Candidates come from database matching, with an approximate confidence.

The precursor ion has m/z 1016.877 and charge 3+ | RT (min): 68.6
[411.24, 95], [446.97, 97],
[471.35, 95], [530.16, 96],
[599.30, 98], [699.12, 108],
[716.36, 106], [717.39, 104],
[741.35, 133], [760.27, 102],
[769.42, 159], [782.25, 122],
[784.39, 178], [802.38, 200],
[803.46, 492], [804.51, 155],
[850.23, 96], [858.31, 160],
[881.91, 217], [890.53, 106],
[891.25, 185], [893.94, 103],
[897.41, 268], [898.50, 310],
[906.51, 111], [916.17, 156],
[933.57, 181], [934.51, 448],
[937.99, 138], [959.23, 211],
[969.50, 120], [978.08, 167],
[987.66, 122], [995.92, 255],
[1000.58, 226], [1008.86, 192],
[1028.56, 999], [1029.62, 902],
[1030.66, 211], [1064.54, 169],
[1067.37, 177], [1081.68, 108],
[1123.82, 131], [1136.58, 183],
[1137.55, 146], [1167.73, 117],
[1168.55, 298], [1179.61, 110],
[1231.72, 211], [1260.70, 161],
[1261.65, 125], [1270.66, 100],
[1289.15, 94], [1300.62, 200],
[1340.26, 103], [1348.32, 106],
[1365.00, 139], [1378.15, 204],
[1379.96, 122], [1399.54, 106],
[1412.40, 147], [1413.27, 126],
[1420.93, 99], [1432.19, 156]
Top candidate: LIDMGADSIAFKDM[Oxidation]AALLKPQPAFDIIK
How sure: very likely, 90%
Could also be: none in contention
Modifications: oxidation on M14
Calculated mass: 3047.6076 Da
Share of listed intensity explained: 25%
Bond coverage: 8 of 27
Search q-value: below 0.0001
Order not fixed by the main ion series: L1-M4, A6-D7, S8-I9, F11-K12, D13-L17, L18-K19, P20-K28
Explained peaks: 471.35 y4-NH3 | 530.16 b5 | 716.36 b7 | 803.46 y7 or b8 | 890.53 b17^2 | 893.94 y16^2 | 898.50 b9-H2O | 969.50 b10-H2O | 987.66 b10 | 1028.56 y9 | 1067.37 y19^2 | 1123.82 y20^2 or b21^2 | 1289.15 y24^2

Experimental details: The sample material stems from Cutibacterium granulosum DSM 20700. Cleaved with trypsin. The mass spectrometer used was Orbitrap Fusion Lumos, with CID as the fragmentation method. MS2 resolution: low (0.5 m/z tolerance).